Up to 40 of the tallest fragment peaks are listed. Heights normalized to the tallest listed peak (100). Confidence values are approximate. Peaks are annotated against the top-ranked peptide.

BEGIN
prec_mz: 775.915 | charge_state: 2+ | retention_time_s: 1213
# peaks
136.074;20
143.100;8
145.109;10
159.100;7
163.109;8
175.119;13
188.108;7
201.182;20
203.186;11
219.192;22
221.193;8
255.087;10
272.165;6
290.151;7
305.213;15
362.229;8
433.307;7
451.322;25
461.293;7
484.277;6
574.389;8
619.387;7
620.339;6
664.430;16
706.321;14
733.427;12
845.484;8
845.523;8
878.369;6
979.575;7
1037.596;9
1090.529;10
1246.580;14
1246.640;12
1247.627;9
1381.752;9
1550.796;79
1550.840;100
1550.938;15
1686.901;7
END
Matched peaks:
175.12,y_1
290.15,y_2
706.32,y_5
878.37,y_7
1090.53,y_9
362.23,b_1
574.39,b_3
845.52,b_6
433.31,a_2
305.21,tag ion
Ranked matches:
1. (+304.21)-GVLVGDTWEDR | 0.90
Modified residues: an iTRAQ 8-plex tag on the N-terminus
Molecular formula: C61[13C]7H107N18[15N]O22
Calculated mass: 1549.8043 Da
Share of listed intensity explained: 16%
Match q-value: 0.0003
Precursor neutral mass: 1549.815 Da
Residues whose order the peaks leave open: G5-D6, T7-E9

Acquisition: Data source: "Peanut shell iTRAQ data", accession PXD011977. Source organism: Arachis hypogaea. Recorded for this sample: run type: fraction series; material: shell; extract: high-pH reversed-phase peptide fraction; itraq channels: mixed treatment conditions. The protease here was trypsin. The mass spectrometer was TripleTOF 5600.